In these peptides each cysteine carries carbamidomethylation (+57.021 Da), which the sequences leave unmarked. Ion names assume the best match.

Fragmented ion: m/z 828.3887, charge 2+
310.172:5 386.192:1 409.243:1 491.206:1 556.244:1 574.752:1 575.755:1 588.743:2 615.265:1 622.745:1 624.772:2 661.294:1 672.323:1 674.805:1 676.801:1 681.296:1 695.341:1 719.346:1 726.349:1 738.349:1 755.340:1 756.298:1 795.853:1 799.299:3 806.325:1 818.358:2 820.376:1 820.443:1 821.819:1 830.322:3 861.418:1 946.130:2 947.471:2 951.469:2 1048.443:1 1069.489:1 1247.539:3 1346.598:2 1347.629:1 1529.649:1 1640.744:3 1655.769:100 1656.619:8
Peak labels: y2 at 310.172; y3 at 409.243; b9^2 at 588.743; b10-H2O^2 at 615.265; y11-H2O^2 at 676.801; b12^2 at 755.340; y7 at 820.443; b10 at 1247.539; b11 at 1346.598; parent at 1655.769
ID: REYEEEGPWAVYK (confidence 90%)
Modified residues: none
Elemental formula: C76H106N18O24
Theoretical neutral mass: 1654.7627 Da
Precursor error: +0.1 ppm
Explained intensity: 69%
Bond coverage: 5 of 12
Source protein: Actin-like 11 (Actl11, Q9D5V1)
Organism: Mus musculus
Stretches of unproven order: R1-E6, G7-W9

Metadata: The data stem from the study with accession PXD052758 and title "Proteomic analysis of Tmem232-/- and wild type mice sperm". This sample is of Mus musculus origin. Experimental condition: material: sperm from caudal epididymis; time: 8 weeks old; multiplexed genotypes: Tmem232 knockout and wild type. Proteolysis was carried out with trypsin. Mass spectrometer used: timsTOF Pro. These are deconvoluted peaks, so an ion of higher charge, the precursor included, can appear at its 1+ m/z.